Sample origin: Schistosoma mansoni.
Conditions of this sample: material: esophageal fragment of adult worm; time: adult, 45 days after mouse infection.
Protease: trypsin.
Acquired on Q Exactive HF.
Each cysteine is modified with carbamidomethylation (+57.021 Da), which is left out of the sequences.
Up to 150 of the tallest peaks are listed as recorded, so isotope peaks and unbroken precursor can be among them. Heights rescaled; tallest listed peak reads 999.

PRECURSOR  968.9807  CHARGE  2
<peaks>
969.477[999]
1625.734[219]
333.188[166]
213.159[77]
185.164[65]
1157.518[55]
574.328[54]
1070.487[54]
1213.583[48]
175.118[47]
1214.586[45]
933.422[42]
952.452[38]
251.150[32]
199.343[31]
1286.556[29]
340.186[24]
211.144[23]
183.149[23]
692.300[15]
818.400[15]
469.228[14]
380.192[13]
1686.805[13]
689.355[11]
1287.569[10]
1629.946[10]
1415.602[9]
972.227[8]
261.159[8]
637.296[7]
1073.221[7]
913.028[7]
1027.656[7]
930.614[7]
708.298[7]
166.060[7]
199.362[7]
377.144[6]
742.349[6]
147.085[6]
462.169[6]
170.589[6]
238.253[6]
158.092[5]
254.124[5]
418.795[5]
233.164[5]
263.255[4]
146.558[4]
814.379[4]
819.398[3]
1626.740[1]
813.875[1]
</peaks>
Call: VIVPLEESHDEDAQLSR
Confidence: 99%
Modified residues: none
Share of listed intensity explained: 34%
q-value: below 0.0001
Precursor neutral mass: 1935.947 Da
Peak assignments: y1 = 175.118, y5 = 574.328, y6 = 689.355, y7 = 818.400, y8 = 933.422, y9 = 1070.487, y10 = 1157.518, y11 = 1286.556, y12 = 1415.602, y12++ = 708.298, y14 = 1625.734, b2 = 213.159, y1-NH3 = 158.092, a2 = 185.164, internal PL-CO = 183.149, internal PL = 211.144, internal PLE = 340.186, internal PLEE = 469.228, y7 isotope = 819.398, y11 isotope = 1287.569, y14 isotope = 1626.740